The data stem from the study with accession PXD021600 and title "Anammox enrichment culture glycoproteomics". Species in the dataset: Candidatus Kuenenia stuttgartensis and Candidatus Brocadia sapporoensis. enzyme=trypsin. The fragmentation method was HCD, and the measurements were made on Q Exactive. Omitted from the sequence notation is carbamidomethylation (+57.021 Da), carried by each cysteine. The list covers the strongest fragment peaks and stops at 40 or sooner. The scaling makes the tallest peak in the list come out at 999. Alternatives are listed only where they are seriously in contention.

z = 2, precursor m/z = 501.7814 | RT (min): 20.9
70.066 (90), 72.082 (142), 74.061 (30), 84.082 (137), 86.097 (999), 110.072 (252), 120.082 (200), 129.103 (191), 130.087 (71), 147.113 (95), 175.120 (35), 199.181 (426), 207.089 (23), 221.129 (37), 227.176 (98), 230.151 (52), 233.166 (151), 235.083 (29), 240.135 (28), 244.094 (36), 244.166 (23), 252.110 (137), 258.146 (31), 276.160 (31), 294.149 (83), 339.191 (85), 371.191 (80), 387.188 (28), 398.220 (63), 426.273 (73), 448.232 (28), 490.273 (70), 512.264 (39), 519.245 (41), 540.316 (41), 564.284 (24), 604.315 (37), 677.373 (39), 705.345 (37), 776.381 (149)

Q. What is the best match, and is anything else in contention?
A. IIASVNEEK [99%]

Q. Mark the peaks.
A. 86.097 -> imm(L/I) | 199.181 -> a2 | 129.103 -> y1-H2O | 776.381 -> y7 | 72.082 -> imm(V) | 84.082 -> imm(K-NH3) | 227.176 -> b2 | 147.113 -> y1 | 130.087 -> y1-NH3 | 519.245 -> y4 | 705.345 -> y6 | 244.094 -> internal NE | 276.160 -> y2 | 258.146 -> y2-H2O | 387.188 -> y3-H2O
Probable co-eluting peptide: FIHNPVM(+15.99)K [z=2] - 294.149 -> y2 | 398.220 -> b3 | 490.273 -> y4 | 512.264 -> b4 | 604.315 -> y5